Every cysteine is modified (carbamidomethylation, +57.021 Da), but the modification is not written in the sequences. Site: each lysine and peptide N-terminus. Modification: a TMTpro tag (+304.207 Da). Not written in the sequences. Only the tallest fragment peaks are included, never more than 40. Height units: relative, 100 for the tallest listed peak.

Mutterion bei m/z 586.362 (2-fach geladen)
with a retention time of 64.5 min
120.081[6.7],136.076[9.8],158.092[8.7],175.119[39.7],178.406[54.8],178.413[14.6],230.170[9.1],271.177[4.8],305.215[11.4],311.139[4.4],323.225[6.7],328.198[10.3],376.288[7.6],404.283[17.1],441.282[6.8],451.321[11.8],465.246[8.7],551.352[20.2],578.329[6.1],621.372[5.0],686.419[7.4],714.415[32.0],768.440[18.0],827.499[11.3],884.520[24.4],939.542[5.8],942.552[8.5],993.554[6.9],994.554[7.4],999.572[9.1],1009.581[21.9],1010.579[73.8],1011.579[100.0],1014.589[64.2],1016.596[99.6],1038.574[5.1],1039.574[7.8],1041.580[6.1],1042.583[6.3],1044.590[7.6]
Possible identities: {"VFYIGLR": "near certain, 99%"}
Formula: C51[13C]7H91N11[15N]2O12
Calculated monoisotopic mass: 1170.7086 Da
Bond coverage: 6 of 6
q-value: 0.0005
Protein match: PITH domain-containing protein 1 (PITHD1, Q9GZP4)
Protein positions: 167-173
Organism: Homo sapiens
Peak assignments: 175.119 y1, 714.415 b3, 884.520 b5, 551.352 b2, 768.440 y6, 404.283 b1, 305.215 cleaved tag, 827.499 b4, 328.198 y3-NH3, 136.076 imm. Y, 158.092 y1-NH3, 376.288 a1, 686.419 a3, 441.282 y4-NH3, 120.081 imm. F, 621.372 y5, 271.177 y2-NH3

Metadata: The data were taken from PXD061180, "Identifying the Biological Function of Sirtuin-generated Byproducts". Sample origin: Homo sapiens. Recorded for this sample: strain: HCT116; material: cell lysate; extract: soluble fraction after 48-58 °C heat gradient; multiplexed treatments: water control, O-acetyl-ADP-ribose, ADP-ribose, nicotinamide, NAD, AMP (1 mM each). The proteins were cleaved with trypsin. Acquisition details: instrument Orbitrap Fusion Lumos, fragmentation HCD.